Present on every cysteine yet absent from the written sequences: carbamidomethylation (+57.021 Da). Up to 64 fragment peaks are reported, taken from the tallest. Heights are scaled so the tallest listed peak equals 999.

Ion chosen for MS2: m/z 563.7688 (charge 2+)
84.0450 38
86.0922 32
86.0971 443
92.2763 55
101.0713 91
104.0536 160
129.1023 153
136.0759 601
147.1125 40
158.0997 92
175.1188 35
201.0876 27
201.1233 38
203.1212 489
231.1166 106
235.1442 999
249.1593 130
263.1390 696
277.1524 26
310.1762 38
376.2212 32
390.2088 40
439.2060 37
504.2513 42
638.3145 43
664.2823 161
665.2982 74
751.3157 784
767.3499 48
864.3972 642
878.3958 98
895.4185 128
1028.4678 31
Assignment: VYISCNSGAR
Estimated confidence: very high
Lower-ranked matches: -
Calculated monoisotopic mass: 1125.5237 Da
Mass error: -0.6 ppm
Explained intensity: 72%
Stretches of unproven order: V1-Y2, S7-A9
Explained peaks: 175.1188 = y1+ | 390.2088 = y4+ | 504.2513 = y5+ | 664.2823 = y6+ | 751.3157 = y7+ | 864.3972 = y8+ | 263.1390 = b2+ | 376.2212 = b3+ | 235.1442 = a2+ | 201.1233 = internal-IS | 249.1593 = internal-YI-CO | 277.1524 = internal-YI | 86.0971 = imm(L/I) | 136.0759 = imm(Y)

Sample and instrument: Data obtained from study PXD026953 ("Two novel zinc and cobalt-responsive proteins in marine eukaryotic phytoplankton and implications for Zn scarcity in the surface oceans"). Log-phase biomass pooled from duplicate cultures; SDS/HEPES lysis, DTT/iodoacetamide, magnetic bead (SP3-like) cleanup, overnight trypsin digestion; reverse-phase LC-MS/MS on a Q Exactive, technical triplicate injections, spectral counting. Experimental condition: organism: Thalassiosira pseudonana; strain: CCMP1335; material: whole cells; treatment: zinc added (no cobalt); time: log phase; medium: EDTA-buffered trace metal seawater medium. Cleaved with trypsin. Measurements were performed with Q Exactive as the instrument.